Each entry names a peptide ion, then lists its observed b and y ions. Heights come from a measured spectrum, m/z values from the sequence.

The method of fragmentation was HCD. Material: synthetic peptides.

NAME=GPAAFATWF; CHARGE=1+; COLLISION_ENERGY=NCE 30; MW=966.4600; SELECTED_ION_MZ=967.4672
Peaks
155.081 [16.0] b2
226.119 [62.0] b3
297.156 [100.0] b4
352.166 [32.0] y2
444.224 [69.0] b5
453.213 [9.0] y3
515.261 [54.0] b6
616.309 [34.0] b7
802.388 [11.0] b8

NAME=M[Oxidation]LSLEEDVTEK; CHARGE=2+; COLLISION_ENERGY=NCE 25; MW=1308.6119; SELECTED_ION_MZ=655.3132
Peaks
147.113 [6.0] y1
261.127 [85.0] b2
276.155 [5.0] y2
348.159 [24.0] b3
377.203 [18.0] y3
461.243 [4.0] b4
476.271 [9.0] y4
525.253 [2.0] y9++
590.285 [6.0] b5
591.298 [12.0] y5
719.328 [1.0] b6
720.341 [22.0] y6
834.355 [2.0] b7
849.384 [38.0] y7
933.423 [2.0] b8
962.468 [37.0] y8
1049.500 [100.0] y9
1162.584 [7.0] y10

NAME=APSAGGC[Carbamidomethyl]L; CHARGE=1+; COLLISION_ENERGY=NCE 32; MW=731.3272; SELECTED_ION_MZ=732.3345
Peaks
169.097 [43.0] b2
256.129 [58.0] b3
292.133 [42.0] y2
327.166 [36.0] b4
349.154 [11.0] y3
384.188 [27.0] b5
406.175 [10.0] y4
441.209 [27.0] b6
477.213 [32.0] y5
564.245 [14.0] y6
601.240 [30.0] b7
661.297 [100.0] y7

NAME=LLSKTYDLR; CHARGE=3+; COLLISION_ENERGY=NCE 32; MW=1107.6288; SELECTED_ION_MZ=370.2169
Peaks
175.119 [29.0] y1
227.175 [3.0] b2
283.650 [2.0] y4++
288.203 [60.0] y2
314.207 [2.0] b3
334.174 [21.0] y5++
398.222 [16.0] y6++
403.230 [30.0] y3
442.302 [2.0] b4
498.280 [10.0] y8++
566.293 [100.0] y4
667.341 [100.0] y5
795.436 [25.0] y6
882.468 [11.0] y7

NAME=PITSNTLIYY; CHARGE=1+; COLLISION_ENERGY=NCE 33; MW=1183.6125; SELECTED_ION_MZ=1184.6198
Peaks
211.144 [53.3] b2
312.192 [95.6] b3
345.145 [15.6] y2
399.224 [37.8] b4
513.267 [71.1] b5
614.314 [95.6] b6
727.398 [100.0] b7
840.483 [44.4] b8